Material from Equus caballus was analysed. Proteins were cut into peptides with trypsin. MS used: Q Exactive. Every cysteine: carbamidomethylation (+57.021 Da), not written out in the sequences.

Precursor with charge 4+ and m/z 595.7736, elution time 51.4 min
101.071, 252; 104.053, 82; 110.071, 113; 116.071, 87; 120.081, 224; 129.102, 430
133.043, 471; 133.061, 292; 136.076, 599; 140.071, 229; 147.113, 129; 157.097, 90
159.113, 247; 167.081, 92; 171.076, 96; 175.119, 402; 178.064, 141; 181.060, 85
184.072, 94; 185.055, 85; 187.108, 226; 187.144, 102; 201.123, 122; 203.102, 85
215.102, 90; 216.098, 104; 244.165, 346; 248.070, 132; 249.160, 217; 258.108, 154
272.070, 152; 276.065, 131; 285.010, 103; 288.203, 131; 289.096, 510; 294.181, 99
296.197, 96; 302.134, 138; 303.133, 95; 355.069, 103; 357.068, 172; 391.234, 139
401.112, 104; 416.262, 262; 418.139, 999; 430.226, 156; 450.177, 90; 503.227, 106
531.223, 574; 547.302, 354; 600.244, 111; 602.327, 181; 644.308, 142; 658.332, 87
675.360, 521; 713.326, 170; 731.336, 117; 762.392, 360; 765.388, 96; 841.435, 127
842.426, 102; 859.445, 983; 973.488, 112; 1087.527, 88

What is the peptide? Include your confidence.
  CQEILSVDCSTNNPSQMQLR - 99%

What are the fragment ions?
imm Q 101.071 | imm M 104.053 | a1+ 133.043 | internal SV-CO 159.113 | y1+ 175.119 | internal SV 187.108 | internal LS 201.123 | internal VD 215.102 | internal TN 216.098 | internal CS 248.070 | internal QE 258.108 | b2-NH3+ 272.070 | internal DC 276.065 | y2+ 288.203 | b2+ 289.096 | internal SVD 302.134 | b3-NH3+ 401.112 | y3+ 416.262 | b3+ 418.139 | y7++ 430.226 | a4+ 503.227 | b4+ 531.223 | y4+ 547.302 | b5+ 644.308 | y5-NH3+ 658.332 | y5+ 675.360 | b6-H2O+ 713.326 | b6+ 731.336 | y6+ 762.392 | y7-H2O+ 841.435 | y7-NH3+ 842.426 | y7+ 859.445 | y8+ 973.488 | y9+ 1087.527

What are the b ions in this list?
b2, b3, b4, b5 and b6.

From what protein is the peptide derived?
Clusterin (CLU, Q29482), residues 305 to 324.

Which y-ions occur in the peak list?
y1, y2, y3, y4, y5, y6, y7, y8 and y9.

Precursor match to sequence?
Since the calculated m/z is 595.7727, the error works out to +1.5 ppm.